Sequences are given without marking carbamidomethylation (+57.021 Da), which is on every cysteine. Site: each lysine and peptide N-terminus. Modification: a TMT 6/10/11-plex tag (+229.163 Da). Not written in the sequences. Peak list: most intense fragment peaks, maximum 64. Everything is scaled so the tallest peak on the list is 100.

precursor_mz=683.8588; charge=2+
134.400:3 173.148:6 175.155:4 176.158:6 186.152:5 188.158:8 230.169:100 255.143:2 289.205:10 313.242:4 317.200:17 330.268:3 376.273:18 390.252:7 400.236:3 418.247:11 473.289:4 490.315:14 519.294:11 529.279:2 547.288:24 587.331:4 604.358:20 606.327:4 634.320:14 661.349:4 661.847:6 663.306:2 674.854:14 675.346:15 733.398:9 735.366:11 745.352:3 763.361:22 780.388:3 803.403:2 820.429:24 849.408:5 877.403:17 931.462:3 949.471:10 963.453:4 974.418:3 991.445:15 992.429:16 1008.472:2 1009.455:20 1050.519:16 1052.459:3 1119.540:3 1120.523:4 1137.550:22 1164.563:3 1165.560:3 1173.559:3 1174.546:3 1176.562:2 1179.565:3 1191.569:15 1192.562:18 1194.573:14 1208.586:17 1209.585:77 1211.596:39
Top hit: STESENNK
Confidence: very strong
Mods: only the fixed ones | Calculated monoisotopic mass: 1365.7142 Da | Precursor mass error: -8.1 ppm | Neutral mass: 1365.703 Da | Order taken from the database: none
Peak identities: 230.17 intact tag, 289.21 a1, 317.20 b1, 376.27 y1, 390.25 a2, 400.24 b2-18, 418.25 b2, 473.29 y2-17, 490.32 y2, 519.29 a3, 529.28 b3-18, 547.29 b3, 587.33 y3-17, 604.36 y3, 606.33 a4, 634.32 b4, 674.85 precursor-18^2, 675.35 precursor-17^2, 733.40 y4, 735.37 a5, 745.35 b5-18, 763.36 b5, 803.40 y5-17, 820.43 y5, 849.41 a6, 877.40 b6, 931.46 y6-18, 949.47 y6, 963.45 a7, 974.42 b7-17, 991.45 b7, 1050.52 y7

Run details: enzyme=trypsin. For these spectra the fragmentation method was HCD.